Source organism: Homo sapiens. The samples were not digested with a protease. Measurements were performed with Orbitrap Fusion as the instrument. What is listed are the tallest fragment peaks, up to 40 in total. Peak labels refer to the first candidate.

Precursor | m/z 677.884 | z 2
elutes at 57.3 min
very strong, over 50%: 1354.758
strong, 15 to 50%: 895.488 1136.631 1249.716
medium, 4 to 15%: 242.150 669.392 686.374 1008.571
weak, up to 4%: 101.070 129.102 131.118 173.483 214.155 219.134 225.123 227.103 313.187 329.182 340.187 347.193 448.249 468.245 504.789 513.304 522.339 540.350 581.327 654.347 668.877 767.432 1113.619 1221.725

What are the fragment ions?
219.134  y2 +LS
347.193  y3 +Q
686.374  y6 +PEI
1113.619  y10
242.150  b2 +IQ
313.187  b3 +A
540.350  b5 +KV
669.392  b6 +E
895.488  b8 +PE
448.249  b8++
1008.571  b9 +I
504.789  b9++
1136.631  b10 +Q
1249.716  b11 +L
329.182  y3-H2O
225.123  b2-NH3
522.339  b5-H2O
214.155  a2
1221.725  a11
668.877  parent-H2O++
1354.758  parent
227.103  int. EP
340.187  int. PEI
468.245  int. PEIQ
581.327  int. PEIQL
101.070  imm(Q)

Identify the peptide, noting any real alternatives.
IQAKVEPEIQLS
Confidence: 99%

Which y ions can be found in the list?
y2, y3, y6 and y10.

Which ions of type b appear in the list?
b2, b3, b5, b6, b8, b9, b10 and b11.

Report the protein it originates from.
Dehydrogenase/reductase SDR family member 13 (DHRS13, Q6UX07), residues 366 to 377.

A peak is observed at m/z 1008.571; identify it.
Identity of m/z 1008.571: b9 - the first 9 residues (IQAKVEPEI), charge 1+.